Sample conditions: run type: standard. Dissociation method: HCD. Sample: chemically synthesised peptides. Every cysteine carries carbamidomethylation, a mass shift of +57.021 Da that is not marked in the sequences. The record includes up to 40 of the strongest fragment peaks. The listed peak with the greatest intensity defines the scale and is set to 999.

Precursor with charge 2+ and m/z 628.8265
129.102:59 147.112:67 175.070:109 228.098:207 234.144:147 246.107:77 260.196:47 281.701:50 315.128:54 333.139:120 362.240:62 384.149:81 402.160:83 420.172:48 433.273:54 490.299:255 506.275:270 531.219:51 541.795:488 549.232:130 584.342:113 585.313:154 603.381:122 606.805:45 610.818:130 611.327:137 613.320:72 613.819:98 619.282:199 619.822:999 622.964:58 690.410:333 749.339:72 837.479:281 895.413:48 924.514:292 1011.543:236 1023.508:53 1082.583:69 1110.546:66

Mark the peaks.
147.112 is y1 | 234.144 is y2 | 362.240 is y3 | 433.273 is y4 | 490.299 is y5 | 603.381 is y6 | 690.410 is y7 | 837.479 is y8 | 924.514 is y9 | 1011.543 is y10 | 506.275 is y10++ | 1082.583 is y11 | 541.795 is y11++ | 585.313 is y12++ | 175.070 is b2 | 246.107 is b3 | 333.139 is b4 | 420.172 is b5 | 895.413 is b10 | 1023.508 is b11 | 1110.546 is b12 | 129.102 is y1-H2O | 228.098 is b3-H2O | 315.128 is b4-H2O | 402.160 is b5-H2O | 549.232 is b6-H2O | 749.339 is b8-H2O | 619.822 is p-H2O++

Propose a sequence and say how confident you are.
SSASSFSIGAKSK
Chance of being right: 0.99